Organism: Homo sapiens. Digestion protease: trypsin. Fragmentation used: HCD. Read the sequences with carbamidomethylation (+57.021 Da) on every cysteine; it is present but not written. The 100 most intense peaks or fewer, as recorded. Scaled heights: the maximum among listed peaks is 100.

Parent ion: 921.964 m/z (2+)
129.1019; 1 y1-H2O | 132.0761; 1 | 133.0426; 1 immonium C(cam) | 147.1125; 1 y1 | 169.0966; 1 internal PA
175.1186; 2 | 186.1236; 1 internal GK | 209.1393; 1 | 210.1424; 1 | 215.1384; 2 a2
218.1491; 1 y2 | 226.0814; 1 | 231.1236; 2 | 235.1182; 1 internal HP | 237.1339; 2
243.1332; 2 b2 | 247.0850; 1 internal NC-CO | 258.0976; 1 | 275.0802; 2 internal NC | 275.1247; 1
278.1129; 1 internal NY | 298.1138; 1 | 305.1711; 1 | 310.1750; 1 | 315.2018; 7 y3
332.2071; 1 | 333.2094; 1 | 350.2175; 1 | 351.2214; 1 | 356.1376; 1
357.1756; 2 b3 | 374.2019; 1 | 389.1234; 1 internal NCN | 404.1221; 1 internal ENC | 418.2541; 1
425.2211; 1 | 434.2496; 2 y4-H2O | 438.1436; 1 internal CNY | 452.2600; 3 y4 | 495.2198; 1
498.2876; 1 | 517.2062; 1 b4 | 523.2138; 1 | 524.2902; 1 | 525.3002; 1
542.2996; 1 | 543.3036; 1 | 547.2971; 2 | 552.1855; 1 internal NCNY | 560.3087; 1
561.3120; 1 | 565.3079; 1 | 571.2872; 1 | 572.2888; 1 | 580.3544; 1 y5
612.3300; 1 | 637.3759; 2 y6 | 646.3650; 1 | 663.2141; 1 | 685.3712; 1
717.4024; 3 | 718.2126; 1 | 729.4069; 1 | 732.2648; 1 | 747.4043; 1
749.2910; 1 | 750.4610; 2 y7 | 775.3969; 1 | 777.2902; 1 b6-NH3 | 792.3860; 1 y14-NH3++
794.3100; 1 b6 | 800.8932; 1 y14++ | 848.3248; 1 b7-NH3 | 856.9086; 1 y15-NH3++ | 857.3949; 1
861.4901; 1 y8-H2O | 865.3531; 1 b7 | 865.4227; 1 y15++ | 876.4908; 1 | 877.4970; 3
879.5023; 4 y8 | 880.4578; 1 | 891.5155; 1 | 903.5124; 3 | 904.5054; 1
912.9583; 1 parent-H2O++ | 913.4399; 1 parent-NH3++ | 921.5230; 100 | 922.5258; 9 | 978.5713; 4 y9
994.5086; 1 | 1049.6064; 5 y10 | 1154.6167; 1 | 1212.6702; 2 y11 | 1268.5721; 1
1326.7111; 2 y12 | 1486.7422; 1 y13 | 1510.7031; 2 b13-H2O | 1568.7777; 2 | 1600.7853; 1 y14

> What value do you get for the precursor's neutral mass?
1841.913 Da, found by subtracting 1.00728 from the m/z and multiplying the difference by 2.

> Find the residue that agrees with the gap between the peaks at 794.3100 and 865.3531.
The peaks are 71.0431 apart, matching alanine (A) with residue mass 71.0371.

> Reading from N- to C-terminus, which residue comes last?
K (lysine).

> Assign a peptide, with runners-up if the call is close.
{"LENCNYAVELGKHPAK": 0.99}